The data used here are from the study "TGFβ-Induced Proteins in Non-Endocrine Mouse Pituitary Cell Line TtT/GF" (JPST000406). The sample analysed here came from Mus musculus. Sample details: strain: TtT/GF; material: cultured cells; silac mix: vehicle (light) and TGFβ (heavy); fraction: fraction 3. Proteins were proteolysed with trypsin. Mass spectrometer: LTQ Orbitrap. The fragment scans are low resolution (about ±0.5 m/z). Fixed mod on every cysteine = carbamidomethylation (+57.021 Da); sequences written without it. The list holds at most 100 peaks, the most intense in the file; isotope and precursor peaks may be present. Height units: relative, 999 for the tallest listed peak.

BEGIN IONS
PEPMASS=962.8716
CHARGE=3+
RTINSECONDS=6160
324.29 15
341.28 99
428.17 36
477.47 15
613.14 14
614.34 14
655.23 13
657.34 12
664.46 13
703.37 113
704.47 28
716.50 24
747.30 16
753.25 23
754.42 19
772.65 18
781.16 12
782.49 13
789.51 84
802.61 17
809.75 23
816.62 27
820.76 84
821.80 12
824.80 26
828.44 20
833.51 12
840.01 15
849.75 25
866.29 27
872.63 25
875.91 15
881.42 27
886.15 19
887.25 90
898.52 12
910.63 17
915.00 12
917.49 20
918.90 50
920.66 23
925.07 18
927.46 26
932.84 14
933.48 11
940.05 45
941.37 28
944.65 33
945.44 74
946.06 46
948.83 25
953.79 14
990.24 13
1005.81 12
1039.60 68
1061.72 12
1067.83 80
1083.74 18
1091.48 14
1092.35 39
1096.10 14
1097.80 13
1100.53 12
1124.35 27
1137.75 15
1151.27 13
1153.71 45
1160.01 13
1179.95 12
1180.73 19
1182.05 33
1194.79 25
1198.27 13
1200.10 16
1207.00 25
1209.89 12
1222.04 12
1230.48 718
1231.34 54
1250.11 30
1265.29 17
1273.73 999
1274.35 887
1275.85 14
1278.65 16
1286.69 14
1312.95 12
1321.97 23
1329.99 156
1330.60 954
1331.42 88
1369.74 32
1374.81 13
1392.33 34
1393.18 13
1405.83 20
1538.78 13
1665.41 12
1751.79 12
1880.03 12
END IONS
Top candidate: NLISPDLGVVFLNVPENLK(+6)DPEPNIK(+6) (99%)
Modifications: a heavy SILAC label on K19 and a heavy SILAC label on K26 | Matched intensity: 55% | Backbone bonds with an ion: 9 of 25 | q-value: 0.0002 | Protein match: Microtubule-associated protein 1B (Map1b, P14873) | Protein positions: 348-373 | Measured neutral mass: 2885.593 Da | Residues the ladder does not order: N1-L2, P5-D6, G8-V10, F11-V14, E16-D20, P21-K26
Fragment matches: y23(2+) at 1273.73, y24(2+) at 1330.60, y22(2+) at 1230.48, y6 at 703.37, b3 at 341.28, y24(3+) at 887.25, y22(3+) at 820.76, b15(2+) at 789.51, y19(2+) at 1067.83, y16(2+) at 940.05, b4 at 428.17, y6 isotope at 704.47, y20(2+) at 1124.35, y23(3+) at 849.75, y12 at 1405.83